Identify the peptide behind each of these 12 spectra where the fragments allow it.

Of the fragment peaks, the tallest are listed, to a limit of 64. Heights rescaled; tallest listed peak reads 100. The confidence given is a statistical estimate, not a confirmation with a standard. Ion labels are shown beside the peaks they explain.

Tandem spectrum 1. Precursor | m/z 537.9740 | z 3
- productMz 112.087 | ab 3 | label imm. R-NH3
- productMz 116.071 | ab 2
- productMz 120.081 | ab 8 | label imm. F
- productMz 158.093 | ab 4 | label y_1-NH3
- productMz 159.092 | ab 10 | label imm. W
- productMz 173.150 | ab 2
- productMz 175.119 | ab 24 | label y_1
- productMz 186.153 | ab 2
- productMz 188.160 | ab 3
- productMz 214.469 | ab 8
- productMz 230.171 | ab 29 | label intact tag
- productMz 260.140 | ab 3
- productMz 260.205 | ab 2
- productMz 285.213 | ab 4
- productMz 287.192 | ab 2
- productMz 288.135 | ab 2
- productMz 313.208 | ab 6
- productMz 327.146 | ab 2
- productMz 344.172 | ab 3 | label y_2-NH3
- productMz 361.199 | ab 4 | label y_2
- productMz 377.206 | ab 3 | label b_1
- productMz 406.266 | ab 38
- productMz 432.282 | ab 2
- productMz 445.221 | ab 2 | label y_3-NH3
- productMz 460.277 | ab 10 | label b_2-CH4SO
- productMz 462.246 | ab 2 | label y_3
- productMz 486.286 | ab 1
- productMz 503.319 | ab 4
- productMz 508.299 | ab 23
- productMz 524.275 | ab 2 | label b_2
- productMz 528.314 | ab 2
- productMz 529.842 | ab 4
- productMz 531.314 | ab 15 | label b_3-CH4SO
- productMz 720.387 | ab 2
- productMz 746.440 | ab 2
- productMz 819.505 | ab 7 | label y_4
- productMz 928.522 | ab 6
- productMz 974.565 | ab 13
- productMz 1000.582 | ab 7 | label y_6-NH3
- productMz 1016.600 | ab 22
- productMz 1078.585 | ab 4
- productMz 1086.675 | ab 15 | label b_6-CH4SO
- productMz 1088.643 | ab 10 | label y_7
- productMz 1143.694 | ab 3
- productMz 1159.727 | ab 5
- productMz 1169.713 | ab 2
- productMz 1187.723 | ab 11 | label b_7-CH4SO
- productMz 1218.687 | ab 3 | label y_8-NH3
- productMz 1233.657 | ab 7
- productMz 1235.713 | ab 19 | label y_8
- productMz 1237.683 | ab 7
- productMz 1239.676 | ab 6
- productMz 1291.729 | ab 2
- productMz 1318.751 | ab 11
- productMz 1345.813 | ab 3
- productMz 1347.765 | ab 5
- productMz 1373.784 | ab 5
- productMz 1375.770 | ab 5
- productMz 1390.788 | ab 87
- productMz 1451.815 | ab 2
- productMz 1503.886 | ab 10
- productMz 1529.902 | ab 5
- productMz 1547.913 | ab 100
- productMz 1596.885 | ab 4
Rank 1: (tmt)-M(ox)FAPTK(tmt)TWR
Confidence in the match: 99%
Intensity explained: 31%; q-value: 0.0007; Residues the ladder does not order: A3-T5

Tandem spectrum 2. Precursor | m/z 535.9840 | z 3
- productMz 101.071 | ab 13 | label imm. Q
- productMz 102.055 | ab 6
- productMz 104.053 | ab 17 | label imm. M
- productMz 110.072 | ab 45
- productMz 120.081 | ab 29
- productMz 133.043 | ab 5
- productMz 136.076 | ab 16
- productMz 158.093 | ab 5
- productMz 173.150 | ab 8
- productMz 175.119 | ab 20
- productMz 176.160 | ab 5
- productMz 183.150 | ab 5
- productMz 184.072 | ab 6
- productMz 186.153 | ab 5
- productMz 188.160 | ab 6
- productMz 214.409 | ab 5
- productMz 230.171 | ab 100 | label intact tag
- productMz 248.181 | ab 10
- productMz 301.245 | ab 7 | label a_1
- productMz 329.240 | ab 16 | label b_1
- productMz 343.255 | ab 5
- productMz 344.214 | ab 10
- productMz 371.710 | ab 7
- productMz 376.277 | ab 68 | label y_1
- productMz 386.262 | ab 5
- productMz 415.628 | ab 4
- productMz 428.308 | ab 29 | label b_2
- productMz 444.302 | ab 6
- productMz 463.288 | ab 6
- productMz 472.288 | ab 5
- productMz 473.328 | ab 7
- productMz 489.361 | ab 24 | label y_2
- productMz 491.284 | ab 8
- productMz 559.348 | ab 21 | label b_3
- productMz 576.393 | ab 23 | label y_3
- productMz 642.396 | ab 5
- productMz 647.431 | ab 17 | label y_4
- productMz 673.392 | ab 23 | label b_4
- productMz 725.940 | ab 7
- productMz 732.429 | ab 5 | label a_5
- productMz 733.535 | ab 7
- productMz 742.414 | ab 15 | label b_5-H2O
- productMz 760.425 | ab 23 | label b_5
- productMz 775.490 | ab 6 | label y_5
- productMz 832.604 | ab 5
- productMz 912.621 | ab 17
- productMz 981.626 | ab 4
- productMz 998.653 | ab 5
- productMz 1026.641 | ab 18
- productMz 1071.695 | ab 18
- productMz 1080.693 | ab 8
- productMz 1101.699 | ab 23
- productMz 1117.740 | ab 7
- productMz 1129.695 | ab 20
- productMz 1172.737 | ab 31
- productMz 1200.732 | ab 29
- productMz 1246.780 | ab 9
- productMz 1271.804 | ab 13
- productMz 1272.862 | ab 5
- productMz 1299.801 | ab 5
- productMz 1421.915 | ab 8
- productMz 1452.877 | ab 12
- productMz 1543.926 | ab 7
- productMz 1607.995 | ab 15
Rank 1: (tmt)-VVMNSAQASIK(tmt)
Confidence in the match: 99%
Intensity explained: 44%; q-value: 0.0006; Residues the ladder does not order: none

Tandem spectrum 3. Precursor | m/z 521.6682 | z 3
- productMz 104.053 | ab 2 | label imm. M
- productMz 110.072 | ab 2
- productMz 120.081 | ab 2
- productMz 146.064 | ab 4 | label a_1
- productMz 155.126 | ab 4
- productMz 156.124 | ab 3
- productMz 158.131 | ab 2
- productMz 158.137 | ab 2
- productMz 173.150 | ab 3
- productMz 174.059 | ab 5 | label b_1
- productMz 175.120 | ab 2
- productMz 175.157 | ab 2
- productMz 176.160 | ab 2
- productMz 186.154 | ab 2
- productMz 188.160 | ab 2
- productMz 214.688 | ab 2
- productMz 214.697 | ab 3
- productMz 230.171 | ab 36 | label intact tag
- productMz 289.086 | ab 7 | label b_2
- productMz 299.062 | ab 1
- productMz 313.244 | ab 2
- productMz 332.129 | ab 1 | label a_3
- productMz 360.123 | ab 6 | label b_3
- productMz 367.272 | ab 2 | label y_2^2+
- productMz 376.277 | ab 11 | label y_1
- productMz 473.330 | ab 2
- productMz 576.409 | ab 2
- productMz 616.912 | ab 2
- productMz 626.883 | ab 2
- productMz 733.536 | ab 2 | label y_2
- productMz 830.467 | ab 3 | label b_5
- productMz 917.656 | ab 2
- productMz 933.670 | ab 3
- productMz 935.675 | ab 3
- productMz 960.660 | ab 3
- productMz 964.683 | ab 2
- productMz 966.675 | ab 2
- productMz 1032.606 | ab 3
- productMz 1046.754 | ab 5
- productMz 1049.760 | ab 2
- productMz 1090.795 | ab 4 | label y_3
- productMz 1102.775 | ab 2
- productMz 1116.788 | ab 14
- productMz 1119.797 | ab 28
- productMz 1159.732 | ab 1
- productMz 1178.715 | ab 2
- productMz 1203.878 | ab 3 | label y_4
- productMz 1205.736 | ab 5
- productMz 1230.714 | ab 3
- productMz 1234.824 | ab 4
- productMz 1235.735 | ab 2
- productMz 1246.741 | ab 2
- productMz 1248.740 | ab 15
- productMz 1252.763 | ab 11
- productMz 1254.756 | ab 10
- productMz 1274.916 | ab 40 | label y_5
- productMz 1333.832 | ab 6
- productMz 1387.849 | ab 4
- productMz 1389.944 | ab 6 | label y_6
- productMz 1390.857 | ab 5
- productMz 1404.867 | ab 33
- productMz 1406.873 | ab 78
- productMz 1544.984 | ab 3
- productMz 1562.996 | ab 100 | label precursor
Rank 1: (ac)-MDAIK(tmt)K(tmt)K(tmt)
Confidence in the match: 99%
Intensity explained: 44%; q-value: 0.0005; Residues the ladder does not order: none

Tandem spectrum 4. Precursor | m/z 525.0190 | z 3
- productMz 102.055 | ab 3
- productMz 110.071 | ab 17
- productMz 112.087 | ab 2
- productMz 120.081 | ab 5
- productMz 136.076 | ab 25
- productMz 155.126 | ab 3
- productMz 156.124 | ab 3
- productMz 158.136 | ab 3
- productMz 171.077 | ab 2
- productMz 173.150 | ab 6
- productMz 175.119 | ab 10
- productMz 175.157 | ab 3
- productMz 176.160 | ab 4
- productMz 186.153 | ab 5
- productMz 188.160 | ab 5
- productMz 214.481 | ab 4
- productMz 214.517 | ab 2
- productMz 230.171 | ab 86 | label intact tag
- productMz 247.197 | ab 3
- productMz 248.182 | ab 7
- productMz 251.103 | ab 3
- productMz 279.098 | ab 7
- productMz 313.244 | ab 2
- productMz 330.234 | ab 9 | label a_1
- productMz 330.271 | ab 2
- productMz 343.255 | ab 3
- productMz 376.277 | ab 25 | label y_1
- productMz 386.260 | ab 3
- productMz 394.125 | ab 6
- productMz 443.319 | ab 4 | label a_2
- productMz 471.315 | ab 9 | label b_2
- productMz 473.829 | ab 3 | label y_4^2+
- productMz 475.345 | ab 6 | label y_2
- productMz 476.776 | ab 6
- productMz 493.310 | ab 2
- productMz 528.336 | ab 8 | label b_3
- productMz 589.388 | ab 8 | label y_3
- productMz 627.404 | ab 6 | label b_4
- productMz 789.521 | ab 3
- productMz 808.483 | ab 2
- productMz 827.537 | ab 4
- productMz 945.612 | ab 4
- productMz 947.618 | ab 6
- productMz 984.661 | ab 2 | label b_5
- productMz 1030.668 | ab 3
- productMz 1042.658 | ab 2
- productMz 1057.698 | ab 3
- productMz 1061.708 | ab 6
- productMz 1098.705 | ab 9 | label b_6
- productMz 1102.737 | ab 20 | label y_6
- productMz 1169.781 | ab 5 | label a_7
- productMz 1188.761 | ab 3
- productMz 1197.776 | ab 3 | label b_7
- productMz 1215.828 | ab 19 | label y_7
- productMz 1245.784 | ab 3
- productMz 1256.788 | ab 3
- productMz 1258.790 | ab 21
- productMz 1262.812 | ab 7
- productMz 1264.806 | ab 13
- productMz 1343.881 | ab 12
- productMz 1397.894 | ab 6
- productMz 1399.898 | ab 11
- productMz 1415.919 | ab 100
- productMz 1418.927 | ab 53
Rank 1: (tmt)-QIGVK(tmt)NVK(tmt)
Confidence in the match: 99%
Intensity explained: 35%; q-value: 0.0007; Residues the ladder does not order: none

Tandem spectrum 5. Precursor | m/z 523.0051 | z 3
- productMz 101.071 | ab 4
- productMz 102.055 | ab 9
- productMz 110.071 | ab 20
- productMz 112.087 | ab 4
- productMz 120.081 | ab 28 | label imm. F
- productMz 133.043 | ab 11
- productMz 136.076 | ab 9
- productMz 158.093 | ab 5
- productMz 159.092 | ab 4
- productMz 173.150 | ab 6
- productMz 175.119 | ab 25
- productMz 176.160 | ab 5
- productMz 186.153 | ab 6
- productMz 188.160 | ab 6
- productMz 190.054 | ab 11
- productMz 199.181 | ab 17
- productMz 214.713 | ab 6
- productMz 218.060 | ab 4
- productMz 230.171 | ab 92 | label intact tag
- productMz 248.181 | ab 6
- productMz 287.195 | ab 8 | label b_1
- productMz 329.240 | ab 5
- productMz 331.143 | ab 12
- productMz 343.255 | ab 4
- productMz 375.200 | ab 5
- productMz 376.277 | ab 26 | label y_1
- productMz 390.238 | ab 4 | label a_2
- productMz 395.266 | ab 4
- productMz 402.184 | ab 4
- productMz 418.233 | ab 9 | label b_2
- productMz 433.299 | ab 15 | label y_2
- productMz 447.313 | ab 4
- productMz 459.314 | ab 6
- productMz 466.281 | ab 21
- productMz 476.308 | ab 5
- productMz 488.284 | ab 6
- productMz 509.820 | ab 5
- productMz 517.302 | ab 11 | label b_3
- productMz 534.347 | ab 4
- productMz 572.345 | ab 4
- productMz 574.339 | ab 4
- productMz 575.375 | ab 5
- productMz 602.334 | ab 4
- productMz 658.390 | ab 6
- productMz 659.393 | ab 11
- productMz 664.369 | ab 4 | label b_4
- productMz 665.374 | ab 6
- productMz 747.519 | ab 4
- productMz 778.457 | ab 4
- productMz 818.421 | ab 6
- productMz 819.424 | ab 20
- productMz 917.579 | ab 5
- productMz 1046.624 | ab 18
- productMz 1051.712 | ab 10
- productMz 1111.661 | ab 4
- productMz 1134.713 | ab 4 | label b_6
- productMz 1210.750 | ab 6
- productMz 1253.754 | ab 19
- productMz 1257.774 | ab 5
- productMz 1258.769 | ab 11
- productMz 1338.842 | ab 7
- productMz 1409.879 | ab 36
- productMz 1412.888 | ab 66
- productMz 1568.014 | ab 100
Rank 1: (tmt)-GMVFLK(tmt)GK(tmt)
Confidence in the match: 90%
Intensity explained: 25%; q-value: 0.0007; Residues the ladder does not order: L5-K6

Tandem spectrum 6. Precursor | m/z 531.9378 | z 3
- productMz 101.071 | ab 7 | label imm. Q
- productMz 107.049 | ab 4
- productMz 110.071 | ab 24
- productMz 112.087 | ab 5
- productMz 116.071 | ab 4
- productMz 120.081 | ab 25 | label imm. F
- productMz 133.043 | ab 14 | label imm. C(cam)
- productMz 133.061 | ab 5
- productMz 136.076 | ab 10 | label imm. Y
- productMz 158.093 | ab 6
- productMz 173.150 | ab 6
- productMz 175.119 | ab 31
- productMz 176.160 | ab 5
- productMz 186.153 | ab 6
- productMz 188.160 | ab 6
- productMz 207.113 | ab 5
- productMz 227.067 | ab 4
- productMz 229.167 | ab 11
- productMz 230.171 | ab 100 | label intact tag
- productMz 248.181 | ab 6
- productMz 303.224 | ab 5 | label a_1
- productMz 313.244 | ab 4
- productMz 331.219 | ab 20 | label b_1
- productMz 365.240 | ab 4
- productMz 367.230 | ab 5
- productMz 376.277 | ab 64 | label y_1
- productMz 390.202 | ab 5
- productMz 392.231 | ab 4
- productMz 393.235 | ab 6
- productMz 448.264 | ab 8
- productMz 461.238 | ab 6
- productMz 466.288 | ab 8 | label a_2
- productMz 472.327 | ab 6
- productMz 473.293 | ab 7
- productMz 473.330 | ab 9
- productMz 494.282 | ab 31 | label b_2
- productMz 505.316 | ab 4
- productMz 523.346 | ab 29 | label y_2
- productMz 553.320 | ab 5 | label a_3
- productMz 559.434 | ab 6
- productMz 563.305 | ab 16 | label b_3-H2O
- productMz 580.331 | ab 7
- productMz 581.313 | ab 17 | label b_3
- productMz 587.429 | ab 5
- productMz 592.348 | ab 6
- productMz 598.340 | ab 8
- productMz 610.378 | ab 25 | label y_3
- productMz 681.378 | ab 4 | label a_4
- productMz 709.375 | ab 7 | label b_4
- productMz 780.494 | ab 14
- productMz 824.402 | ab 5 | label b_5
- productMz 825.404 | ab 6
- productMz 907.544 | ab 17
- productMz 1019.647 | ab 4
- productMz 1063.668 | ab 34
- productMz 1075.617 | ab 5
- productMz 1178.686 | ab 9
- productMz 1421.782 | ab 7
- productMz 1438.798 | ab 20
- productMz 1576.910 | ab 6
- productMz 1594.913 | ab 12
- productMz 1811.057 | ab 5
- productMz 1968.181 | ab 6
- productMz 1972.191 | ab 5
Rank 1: (tmt)-TYSQDC(cam)SFK(tmt)
Confidence in the match: 99%
Intensity explained: 51%; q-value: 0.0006; Residues the ladder does not order: none

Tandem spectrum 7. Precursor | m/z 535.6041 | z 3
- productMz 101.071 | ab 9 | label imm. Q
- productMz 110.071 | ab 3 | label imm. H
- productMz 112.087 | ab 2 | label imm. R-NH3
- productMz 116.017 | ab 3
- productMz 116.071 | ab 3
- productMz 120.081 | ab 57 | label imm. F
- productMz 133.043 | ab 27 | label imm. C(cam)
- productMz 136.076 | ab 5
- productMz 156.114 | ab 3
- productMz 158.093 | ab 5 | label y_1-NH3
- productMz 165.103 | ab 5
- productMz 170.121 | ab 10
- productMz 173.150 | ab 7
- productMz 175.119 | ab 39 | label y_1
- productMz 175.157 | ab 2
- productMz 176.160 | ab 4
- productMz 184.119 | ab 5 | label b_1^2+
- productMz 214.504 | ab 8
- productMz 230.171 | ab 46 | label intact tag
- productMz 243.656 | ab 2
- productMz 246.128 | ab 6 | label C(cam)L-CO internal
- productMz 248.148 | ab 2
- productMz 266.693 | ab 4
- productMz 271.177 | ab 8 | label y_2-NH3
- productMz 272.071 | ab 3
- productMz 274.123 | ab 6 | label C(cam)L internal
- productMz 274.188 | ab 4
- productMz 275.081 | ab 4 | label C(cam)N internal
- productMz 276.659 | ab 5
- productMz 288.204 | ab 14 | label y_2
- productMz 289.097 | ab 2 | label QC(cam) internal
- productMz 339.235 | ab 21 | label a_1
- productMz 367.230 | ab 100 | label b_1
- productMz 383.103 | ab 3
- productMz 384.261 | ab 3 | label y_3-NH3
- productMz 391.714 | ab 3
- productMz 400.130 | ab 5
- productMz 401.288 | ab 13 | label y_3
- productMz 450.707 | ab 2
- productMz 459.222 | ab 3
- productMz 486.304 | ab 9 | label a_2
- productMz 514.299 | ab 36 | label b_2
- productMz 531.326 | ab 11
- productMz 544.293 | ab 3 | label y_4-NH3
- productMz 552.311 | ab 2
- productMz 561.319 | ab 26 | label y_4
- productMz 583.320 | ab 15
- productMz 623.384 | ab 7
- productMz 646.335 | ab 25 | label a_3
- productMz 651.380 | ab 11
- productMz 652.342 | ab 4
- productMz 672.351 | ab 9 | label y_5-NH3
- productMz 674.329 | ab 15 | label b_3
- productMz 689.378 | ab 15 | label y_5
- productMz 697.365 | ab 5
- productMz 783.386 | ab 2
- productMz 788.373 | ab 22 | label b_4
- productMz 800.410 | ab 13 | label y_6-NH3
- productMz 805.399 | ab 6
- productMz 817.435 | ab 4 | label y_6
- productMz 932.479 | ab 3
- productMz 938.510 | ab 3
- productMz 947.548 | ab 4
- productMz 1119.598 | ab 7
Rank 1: (tmt)-HFC(cam)NQQC(cam)LLR
Confidence in the match: 99%
Intensity explained: 77%; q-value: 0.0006; Residues the ladder does not order: none

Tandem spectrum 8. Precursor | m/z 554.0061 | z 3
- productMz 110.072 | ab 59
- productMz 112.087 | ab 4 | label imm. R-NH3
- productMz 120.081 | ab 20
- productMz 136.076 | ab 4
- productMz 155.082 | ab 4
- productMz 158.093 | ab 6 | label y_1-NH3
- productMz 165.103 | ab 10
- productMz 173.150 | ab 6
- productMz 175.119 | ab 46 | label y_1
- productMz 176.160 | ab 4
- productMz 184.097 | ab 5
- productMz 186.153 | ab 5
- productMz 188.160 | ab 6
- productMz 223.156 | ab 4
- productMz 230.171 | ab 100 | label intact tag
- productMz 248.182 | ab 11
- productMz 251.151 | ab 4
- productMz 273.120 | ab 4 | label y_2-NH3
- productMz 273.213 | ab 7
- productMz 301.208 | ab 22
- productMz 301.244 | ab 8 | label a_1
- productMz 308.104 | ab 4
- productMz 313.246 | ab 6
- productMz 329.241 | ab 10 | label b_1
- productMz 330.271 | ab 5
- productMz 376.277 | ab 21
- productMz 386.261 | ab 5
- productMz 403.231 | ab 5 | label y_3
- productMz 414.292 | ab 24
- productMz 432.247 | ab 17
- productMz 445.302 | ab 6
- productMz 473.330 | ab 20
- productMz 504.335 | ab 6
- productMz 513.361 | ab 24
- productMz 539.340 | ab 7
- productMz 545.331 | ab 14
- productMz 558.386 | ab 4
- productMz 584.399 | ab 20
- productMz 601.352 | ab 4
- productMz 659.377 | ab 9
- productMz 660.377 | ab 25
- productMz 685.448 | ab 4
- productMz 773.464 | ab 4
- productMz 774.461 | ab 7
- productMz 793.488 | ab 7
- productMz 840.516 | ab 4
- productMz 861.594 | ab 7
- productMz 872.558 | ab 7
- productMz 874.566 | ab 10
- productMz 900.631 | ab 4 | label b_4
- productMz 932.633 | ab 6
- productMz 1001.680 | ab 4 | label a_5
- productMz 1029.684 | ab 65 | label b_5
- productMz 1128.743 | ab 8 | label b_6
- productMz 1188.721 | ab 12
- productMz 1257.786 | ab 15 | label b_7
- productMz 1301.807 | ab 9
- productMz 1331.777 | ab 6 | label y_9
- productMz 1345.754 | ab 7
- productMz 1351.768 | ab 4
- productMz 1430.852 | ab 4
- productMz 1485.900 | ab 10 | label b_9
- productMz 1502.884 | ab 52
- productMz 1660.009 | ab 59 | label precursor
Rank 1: (tmt)-VLTK(tmt)EVELDR
Confidence in the match: 98%
Intensity explained: 40%; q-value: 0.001; Residues the ladder does not order: L2-K4, L8-D9

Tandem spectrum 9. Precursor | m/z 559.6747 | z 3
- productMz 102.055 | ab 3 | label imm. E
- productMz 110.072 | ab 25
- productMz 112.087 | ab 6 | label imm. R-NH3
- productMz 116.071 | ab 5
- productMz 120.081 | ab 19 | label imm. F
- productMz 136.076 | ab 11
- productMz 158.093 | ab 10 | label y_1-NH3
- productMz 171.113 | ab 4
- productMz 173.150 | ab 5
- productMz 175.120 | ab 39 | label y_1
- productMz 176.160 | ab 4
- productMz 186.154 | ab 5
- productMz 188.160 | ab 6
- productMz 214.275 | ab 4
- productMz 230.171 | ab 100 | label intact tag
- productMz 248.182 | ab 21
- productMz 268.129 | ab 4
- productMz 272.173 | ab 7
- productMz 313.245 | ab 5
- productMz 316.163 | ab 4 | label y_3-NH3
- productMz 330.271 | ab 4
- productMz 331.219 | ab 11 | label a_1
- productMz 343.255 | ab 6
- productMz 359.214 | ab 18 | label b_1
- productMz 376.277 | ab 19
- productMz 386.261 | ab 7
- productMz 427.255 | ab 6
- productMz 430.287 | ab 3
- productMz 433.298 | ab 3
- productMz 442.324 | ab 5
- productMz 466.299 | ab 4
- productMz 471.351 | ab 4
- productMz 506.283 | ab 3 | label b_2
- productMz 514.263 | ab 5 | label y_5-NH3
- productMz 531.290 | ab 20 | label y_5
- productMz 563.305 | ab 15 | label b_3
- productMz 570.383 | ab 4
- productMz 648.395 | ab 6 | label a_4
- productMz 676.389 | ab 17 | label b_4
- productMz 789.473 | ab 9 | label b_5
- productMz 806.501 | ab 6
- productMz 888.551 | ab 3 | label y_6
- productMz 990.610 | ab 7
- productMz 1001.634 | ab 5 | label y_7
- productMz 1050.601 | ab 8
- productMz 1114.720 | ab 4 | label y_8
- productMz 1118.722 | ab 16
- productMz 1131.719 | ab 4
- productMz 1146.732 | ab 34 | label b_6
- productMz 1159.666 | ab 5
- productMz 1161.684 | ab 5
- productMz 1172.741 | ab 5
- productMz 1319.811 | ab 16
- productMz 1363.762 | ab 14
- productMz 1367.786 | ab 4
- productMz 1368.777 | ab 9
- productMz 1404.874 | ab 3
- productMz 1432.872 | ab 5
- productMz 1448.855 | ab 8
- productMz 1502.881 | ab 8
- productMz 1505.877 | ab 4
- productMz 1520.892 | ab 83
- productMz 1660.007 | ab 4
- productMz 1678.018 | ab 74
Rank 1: (tmt)-EFGLLK(tmt)PTSAR
Confidence in the match: 99%
Intensity explained: 42%; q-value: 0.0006; Residues the ladder does not order: P7-A10

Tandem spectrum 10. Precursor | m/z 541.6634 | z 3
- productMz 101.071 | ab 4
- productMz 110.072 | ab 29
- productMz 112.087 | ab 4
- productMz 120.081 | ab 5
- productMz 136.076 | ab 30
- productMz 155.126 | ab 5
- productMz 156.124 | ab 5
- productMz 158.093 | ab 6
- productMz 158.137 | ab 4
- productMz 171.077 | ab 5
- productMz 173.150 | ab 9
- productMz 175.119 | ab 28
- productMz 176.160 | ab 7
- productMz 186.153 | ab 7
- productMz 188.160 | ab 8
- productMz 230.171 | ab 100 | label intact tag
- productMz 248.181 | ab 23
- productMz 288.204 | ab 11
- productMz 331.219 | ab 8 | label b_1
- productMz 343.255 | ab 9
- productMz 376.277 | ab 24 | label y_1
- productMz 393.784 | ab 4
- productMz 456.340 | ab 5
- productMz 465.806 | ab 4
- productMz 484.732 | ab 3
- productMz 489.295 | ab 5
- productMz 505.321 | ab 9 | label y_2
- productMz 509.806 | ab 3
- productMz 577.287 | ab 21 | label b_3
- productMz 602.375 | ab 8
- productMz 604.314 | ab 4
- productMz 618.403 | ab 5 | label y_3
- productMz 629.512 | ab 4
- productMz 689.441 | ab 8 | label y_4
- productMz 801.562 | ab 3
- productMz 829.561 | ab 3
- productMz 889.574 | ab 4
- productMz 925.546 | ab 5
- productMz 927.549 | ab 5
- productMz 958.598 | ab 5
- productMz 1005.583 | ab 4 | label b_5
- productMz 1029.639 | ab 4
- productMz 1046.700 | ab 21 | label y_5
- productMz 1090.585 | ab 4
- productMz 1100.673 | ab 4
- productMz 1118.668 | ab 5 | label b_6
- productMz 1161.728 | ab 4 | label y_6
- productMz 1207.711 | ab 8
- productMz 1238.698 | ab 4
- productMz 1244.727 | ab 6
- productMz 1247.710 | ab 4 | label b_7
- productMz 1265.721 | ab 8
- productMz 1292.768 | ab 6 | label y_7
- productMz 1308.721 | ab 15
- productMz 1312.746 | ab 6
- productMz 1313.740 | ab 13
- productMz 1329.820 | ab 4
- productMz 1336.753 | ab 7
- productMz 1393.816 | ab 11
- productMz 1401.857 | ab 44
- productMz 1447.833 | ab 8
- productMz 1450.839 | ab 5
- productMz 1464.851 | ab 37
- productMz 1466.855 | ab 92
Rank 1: (tmt)-TMDK(tmt)ALEK(tmt)
Confidence in the match: 99%
Intensity explained: 29%; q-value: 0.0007; Residues the ladder does not order: none

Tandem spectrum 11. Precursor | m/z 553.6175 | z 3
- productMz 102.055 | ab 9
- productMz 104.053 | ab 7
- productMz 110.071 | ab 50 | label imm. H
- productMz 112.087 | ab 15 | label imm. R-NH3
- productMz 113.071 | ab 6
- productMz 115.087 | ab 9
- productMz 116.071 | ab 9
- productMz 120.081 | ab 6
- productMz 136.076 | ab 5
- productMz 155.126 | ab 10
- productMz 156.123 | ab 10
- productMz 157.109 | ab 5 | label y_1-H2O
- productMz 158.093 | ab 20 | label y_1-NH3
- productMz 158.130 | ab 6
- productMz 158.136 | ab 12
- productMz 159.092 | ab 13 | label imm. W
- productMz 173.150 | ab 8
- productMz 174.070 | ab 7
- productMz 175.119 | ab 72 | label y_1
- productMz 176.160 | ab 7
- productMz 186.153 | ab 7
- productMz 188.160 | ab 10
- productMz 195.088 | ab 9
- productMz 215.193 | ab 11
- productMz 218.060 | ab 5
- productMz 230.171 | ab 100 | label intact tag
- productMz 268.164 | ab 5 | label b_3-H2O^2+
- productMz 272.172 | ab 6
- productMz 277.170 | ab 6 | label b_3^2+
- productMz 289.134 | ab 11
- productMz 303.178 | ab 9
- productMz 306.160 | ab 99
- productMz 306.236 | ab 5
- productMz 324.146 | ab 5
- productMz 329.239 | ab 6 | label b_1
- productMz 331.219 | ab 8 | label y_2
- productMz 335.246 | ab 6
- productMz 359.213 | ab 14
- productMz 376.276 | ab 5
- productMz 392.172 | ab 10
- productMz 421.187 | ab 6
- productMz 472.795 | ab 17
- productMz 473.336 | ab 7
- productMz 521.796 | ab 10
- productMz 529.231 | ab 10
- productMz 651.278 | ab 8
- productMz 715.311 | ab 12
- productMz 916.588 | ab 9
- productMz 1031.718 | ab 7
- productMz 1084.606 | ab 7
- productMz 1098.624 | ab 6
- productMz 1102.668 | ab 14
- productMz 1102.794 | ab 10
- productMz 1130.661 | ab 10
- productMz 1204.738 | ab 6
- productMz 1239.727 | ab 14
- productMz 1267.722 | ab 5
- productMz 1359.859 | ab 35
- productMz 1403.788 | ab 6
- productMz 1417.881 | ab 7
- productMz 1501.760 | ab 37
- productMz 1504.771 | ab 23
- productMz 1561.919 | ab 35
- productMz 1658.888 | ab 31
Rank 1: (tmt)-VHSVAWSC(cam)DGRR
Confidence in the match: 60%
Runners-up: anything else (prob. 40%)

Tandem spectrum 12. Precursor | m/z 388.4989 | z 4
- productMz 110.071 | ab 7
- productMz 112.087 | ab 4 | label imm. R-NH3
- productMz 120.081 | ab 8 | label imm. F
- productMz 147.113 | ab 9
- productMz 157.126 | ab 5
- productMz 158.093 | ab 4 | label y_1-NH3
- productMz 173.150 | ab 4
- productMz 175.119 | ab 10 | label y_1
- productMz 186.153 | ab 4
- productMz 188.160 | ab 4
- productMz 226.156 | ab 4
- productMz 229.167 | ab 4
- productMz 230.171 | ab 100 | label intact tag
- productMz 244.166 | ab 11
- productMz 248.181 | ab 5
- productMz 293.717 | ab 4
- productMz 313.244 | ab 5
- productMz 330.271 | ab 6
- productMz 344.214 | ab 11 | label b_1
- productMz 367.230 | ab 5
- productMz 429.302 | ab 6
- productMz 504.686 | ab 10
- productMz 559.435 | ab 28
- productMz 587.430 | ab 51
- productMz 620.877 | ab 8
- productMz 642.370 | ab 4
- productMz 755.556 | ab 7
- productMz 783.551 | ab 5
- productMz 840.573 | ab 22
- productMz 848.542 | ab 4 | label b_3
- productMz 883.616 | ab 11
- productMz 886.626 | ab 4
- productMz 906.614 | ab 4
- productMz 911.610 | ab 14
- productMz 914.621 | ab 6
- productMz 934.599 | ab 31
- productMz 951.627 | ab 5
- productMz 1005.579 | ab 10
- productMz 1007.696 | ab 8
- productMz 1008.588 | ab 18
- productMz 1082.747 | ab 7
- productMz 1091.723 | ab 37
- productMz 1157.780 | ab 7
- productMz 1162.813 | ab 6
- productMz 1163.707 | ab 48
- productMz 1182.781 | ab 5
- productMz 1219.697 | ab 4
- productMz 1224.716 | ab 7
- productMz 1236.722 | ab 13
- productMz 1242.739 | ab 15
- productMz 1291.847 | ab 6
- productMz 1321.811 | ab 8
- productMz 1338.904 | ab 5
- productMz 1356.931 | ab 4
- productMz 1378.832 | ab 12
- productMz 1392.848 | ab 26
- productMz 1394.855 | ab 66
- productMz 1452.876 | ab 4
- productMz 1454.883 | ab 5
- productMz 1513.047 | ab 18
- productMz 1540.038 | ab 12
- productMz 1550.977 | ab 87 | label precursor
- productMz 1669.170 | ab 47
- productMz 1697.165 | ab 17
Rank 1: (tmt)-NFK(tmt)NK(tmt)GR
Confidence in the match: 90%
Intensity explained: 24%; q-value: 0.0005; Residues the ladder does not order: F2-K3, N4-G6

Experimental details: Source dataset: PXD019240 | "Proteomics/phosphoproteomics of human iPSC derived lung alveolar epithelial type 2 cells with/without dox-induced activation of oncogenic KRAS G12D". The biological source of the sample is Homo sapiens. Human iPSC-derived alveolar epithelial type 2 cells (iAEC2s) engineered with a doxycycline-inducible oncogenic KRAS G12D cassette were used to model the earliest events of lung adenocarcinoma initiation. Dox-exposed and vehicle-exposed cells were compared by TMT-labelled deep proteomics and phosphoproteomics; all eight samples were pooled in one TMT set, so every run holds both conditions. The proteins had been digested by trypsin. Recorded on Q Exactive HF-X. The peak lists were processed by MaxQuant, which moves fragments of known charge to their 1+ m/z.